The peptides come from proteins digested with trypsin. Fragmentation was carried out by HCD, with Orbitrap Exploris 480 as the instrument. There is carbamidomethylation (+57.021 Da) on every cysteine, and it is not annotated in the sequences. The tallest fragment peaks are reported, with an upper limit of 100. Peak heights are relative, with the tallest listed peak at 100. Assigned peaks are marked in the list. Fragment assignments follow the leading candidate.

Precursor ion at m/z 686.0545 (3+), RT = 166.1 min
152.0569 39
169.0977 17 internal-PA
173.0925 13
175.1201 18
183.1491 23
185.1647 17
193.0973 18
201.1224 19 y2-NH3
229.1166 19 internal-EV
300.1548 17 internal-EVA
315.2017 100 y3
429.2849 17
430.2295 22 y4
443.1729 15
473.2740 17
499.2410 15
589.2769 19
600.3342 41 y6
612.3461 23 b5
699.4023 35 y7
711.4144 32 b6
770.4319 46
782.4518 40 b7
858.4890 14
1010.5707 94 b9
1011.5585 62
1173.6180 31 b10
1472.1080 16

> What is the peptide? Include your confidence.
RNVLEVALDYLAVGIDPAK
How sure: secure

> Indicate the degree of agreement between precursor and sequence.
The calculated m/z is 686.0528, so the error is +2.5 ppm.

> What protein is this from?
Tryptophan--tRNA ligase (trpS, Q1LRA0), residues 66 to 84.